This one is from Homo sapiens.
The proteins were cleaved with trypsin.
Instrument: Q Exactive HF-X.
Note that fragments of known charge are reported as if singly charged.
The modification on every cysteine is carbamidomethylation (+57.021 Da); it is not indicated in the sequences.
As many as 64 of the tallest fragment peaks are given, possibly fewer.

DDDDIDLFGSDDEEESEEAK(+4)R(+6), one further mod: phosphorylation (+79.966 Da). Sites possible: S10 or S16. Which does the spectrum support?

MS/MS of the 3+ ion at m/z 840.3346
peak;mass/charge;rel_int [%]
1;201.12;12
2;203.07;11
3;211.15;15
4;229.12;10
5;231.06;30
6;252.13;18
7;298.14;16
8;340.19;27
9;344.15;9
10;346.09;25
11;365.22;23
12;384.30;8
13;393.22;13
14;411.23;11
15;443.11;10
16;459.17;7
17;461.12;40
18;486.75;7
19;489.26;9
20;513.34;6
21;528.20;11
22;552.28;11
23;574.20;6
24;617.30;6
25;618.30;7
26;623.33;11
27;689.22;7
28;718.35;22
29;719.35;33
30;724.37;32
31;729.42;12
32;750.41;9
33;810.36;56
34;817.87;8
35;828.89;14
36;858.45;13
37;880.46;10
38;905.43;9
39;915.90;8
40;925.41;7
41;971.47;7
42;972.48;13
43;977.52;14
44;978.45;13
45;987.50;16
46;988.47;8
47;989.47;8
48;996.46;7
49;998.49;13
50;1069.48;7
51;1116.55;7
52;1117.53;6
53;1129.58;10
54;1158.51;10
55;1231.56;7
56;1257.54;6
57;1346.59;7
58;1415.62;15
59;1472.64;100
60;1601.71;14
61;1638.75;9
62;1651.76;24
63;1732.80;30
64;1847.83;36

Assigned site S10: DDDDIDLFGS(ph)DDEEESEEAK(+4)R(+6). The fragment evidence, y6 at 729.42, y7 at 858.45 and y8 at 987.50, agrees with S10 but not with S16.

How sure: 0.99
Annotated peaks:
201.12	int(DI-28)
203.07	a2
229.12	int(DI)
231.06	b2
344.15	int(DDI)
346.09	b3
384.30	y3
443.11	b4-18
459.17	int(DDDI)
461.12	b4
513.34	y4
574.20	b5
689.22	b6
729.42	y6
810.36	y14-98^2+
858.45	y7
915.90	y15^2+
987.50	y8
1116.55	y9
1231.56	y10
1346.59	y11
1415.62	y12-98
1472.64	y13-98
1732.80	y15-98
1847.83	y16-98